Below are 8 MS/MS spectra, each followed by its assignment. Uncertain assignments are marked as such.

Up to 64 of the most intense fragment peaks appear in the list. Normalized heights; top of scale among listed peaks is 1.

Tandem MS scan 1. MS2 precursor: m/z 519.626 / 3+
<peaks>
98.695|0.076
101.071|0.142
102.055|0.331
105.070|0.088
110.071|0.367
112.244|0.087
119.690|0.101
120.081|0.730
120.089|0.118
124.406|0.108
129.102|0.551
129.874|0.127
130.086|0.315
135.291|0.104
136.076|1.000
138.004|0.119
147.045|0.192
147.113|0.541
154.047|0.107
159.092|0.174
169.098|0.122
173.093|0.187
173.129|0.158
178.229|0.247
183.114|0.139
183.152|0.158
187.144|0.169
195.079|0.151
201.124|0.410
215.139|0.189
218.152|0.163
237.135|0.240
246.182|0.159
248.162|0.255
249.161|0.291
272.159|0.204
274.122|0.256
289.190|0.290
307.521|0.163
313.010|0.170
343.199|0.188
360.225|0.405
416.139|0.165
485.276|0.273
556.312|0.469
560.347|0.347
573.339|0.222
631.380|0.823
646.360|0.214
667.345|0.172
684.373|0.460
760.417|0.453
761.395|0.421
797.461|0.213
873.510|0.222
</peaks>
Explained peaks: y1 (147.113); y2 (218.152); y3 (289.190); y4 (360.225); y6 (560.347); y7 (631.380); y8 (760.417); y9 (873.510); b4 (485.276); b5 (556.312); b6 (684.373); b7 (797.461); y1-H2O (129.102); y1-NH3 (130.086); y2-NH3 (201.124); y3-NH3 (272.159); y4-NH3 (343.199); b6-NH3 (667.345); immonium Q (101.071); immonium E (102.055)
Match: KDQIAQLEASLAAAK 0.99
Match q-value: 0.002 | Peptide ends: one end was not made by the enzyme

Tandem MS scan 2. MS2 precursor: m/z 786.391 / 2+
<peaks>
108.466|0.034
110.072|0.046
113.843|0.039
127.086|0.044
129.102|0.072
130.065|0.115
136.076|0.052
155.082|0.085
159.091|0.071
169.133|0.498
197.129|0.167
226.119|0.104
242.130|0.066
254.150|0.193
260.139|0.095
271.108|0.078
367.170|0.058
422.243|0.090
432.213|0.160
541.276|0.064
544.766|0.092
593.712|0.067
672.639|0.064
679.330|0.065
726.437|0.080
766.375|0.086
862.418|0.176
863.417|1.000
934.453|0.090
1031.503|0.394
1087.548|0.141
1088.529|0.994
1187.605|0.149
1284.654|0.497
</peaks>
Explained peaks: y6 (679.330); y7 (766.375); y8 (863.417); y8++ (432.213); y9 (934.453); y10 (1031.503); y11 (1088.529); y11++ (544.766); y12 (1187.605); y13 (1284.654); b5 (541.276); y1-H2O (129.102); a2 (260.139); int(GP-CO) (127.086); int(GP) (155.082); int(PV-CO) (169.133); int(PV) (197.129); int(GPA) (226.119); int(PVG) (254.150); int(PVGPA) (422.243); immonium W (159.091)
Match: WTPVGPAPSTSQSQ[+0.9840]K 0.50 / WTPVGPAPSTSQ[+0.9840]SQK 0.45
The fragments leave the site open.

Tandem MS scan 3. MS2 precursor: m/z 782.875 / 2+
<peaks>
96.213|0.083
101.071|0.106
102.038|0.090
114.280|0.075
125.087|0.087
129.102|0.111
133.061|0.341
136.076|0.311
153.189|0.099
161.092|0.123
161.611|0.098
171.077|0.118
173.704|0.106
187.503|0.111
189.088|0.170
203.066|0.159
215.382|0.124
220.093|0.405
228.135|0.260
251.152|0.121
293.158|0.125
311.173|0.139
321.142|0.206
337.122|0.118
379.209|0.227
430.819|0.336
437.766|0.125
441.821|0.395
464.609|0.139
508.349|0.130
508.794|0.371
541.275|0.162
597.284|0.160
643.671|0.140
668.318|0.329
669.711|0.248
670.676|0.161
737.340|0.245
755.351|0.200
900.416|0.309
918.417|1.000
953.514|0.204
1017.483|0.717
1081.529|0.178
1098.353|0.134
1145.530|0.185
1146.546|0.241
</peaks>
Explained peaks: y1 (133.061); y2 (220.093); y3 (321.142); b2 (251.152); b3 (379.209); b5 (597.284); b6 (668.318); b7 (755.351); b8 (918.417); b9 (1017.483); y2-NH3 (203.066); b7-H2O (737.340); int(TS-CO) (161.092); int(TS-H2O) (171.077); int(TS) (189.088); int(VQ) (228.135); immonium Q (101.071); immonium Y (136.076)
Match: IHQM[+15.9949]AASYVQVTSN 0.99
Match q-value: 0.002 | Peptide ends: one end was not made by the enzyme

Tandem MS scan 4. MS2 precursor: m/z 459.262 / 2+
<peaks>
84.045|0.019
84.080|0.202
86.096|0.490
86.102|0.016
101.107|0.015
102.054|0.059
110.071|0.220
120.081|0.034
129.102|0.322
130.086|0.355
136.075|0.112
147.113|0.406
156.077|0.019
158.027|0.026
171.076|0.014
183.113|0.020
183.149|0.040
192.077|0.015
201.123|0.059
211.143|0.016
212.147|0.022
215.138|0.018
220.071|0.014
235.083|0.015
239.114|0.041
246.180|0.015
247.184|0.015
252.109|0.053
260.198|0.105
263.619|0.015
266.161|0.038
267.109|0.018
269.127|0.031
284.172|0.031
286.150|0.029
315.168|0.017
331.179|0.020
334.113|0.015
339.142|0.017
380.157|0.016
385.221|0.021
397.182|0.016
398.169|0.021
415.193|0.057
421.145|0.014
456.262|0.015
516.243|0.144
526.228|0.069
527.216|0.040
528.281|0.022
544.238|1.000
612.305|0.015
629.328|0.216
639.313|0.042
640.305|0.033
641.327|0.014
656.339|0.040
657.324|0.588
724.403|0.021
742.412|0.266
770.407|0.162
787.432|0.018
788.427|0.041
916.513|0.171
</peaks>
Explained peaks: y1 (147.113); y2 (260.198); b2 (286.150); b3 (415.193); b4 (544.238); b5 (657.324); b6 (770.407); y1-H2O (129.102); y1-NH3 (130.086); b2-NH3 (269.127); b3-H2O (397.182); b3-NH3 (398.169); b4-H2O (526.228); b4-NH3 (527.216); b4-H2O++ (263.619); b5-H2O (639.313); b5-NH3 (640.305); a1 (102.054); a4 (516.243); a5 (629.328); a6 (742.412); p (916.513); int(REEI) (528.281); immonium E-H2O (84.045); immonium K-NH3 (84.080); immonium L/I (86.096); immonium K (101.107)
Match: EREEILK with an M+1 precursor 0.98
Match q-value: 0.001

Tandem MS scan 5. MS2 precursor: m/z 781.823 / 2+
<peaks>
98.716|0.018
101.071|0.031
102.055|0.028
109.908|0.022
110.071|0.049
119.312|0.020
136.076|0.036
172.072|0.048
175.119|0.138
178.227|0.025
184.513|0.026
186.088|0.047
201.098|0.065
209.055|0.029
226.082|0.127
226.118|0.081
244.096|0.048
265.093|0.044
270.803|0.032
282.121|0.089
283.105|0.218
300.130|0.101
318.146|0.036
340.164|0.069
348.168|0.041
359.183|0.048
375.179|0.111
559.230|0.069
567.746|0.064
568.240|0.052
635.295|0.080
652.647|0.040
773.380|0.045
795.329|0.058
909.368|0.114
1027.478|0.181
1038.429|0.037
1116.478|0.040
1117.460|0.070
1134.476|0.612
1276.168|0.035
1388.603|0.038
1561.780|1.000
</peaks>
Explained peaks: y1 (175.119); y5 (635.295); y6 (795.329); y7 (909.368); y9 (1134.476); y9++ (567.746); b2 (244.096); y2-H2O (375.179); y9-NH3 (1117.460); y9-NH3++ (559.230); b2-H2O (226.082); b3-H2O (283.105); a1 (102.055); int(NGQ) (300.130); int(PQN) (340.164); immonium Q (101.071)
Match: ENGQPQNC[+57.0215]GGQW[+31.9898]R 0.85
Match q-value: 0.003

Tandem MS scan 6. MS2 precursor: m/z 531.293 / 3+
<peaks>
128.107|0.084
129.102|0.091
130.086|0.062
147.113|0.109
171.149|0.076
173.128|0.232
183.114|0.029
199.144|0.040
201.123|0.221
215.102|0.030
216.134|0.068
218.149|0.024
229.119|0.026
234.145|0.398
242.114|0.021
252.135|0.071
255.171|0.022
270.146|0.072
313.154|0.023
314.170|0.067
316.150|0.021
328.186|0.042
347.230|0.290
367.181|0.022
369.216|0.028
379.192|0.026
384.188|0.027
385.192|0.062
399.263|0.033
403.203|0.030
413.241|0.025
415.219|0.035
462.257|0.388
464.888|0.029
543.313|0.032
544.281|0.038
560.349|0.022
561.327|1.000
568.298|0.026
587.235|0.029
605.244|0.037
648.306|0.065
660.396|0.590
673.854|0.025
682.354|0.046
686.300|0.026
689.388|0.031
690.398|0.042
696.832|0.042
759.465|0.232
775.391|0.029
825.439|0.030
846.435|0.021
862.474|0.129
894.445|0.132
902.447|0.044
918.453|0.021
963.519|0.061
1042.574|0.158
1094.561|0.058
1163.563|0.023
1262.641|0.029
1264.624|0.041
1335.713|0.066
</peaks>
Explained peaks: y1 (147.113); y2 (218.149); y5 (561.327); y6 (660.396); b2 (216.134); y1-H2O (129.102); y1-NH3 (130.086); y2-NH3 (201.123)
Match: KSSENNGTLVSKQAK with an M+1 precursor 0.20 / VDGIRMSFQNLLAK 0.10
More than one sequence is compatible with the scan.

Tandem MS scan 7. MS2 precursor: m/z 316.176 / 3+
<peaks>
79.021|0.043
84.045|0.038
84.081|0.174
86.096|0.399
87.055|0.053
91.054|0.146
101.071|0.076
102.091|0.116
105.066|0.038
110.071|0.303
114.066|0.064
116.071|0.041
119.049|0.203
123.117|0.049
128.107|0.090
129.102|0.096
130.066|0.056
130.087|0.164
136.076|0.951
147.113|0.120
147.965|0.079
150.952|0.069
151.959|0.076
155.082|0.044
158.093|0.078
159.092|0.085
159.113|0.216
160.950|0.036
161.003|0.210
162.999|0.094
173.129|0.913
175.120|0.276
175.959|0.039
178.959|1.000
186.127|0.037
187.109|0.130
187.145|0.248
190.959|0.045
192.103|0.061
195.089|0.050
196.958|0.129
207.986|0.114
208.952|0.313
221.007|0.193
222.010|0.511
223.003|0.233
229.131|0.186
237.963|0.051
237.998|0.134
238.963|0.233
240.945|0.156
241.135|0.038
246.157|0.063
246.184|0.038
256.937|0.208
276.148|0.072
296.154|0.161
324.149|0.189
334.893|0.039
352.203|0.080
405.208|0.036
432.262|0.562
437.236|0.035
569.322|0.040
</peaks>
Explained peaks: no assignments
Match: unidentified

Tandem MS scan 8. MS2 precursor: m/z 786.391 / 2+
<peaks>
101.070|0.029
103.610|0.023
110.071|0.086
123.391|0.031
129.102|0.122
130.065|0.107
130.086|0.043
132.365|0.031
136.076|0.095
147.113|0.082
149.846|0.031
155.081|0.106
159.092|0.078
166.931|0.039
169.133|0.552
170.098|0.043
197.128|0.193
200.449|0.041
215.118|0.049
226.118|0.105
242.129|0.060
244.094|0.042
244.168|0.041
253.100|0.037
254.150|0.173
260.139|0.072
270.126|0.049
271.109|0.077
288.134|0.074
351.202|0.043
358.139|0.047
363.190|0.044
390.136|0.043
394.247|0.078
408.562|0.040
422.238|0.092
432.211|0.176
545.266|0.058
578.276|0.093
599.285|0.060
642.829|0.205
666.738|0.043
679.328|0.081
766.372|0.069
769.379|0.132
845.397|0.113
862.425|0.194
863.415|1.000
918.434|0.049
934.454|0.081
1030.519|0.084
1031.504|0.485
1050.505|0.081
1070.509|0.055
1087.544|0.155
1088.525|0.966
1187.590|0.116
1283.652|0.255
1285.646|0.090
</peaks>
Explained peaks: y1 (147.113); y3 (363.190); y5 (578.276); y6 (679.328); y7 (766.372); y8 (863.415); y8++ (432.211); y9 (934.454); y10 (1031.504); y11 (1088.525); y12 (1187.590); y13++ (642.829); b2 (288.134); y1-H2O (129.102); y1-NH3 (130.086); y8-H2O (845.397); y11-H2O (1070.509); b2-H2O (270.126); a2 (260.139); int(GP) (155.081); int(PV-CO) (169.133); int(PV) (197.128); int(GPA) (226.118); int(PVG) (254.150); int(PVGP) (351.202); immonium Q (101.070); immonium W (159.092)
Match: WTPVGPAPSTSQSQ[+0.9840]K 0.95

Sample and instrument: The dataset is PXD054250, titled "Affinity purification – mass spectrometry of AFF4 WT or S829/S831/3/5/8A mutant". Source organism: Homo sapiens. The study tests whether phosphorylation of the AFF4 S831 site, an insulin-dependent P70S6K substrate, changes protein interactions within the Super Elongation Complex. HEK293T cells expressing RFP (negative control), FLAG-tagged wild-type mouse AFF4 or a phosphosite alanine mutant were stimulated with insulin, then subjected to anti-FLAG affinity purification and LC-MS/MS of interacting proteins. Digestion enzyme: trypsin. Measured on Orbitrap Fusion Lumos. Charge deconvolution was applied to those fragments whose charge was readable.